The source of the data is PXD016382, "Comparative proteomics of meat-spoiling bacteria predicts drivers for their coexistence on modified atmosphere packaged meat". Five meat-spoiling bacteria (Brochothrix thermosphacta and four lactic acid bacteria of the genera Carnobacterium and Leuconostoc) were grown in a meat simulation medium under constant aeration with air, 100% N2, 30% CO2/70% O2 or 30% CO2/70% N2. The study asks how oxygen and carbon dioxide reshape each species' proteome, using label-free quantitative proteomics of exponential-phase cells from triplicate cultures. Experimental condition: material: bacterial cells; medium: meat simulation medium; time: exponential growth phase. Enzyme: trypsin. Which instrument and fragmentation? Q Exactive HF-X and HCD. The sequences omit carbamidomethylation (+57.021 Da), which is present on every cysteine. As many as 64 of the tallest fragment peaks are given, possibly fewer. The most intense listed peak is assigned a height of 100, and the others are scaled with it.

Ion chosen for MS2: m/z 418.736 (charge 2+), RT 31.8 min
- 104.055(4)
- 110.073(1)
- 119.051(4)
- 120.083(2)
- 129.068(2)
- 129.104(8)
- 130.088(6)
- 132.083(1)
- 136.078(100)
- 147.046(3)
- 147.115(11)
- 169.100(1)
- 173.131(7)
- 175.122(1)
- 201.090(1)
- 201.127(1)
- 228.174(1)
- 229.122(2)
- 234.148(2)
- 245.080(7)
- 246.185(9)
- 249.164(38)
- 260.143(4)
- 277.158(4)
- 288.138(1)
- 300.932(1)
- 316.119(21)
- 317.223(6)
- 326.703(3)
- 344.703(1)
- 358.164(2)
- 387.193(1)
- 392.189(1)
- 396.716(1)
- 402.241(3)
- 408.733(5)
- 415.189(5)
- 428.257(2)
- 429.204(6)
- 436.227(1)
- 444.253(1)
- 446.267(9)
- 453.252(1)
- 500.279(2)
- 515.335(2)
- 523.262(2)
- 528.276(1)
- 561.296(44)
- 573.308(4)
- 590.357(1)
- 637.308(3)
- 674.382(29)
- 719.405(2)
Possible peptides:
1) YLNEAVK	95%
Calculated monoisotopic mass: 835.4440 Da | Intensity explained: 51% | From protein: Sugar-binding domain-containing protein (KII88_05225, A0AB35FZ24) | Location: 38-44 | Neutral mass: 835.457 Da
Fragment matches: 129.104 -> y(1)-H2O, 130.088 -> y(1)-NH3, 136.078 -> immonium Y, 147.115 -> y(1), 201.090 -> internal EA, 228.174 -> y(2)-H2O, 246.185 -> y(2), 249.164 -> a(2), 277.158 -> b(2), 317.223 -> y(3), 428.257 -> y(4)-H2O, 446.267 -> y(4)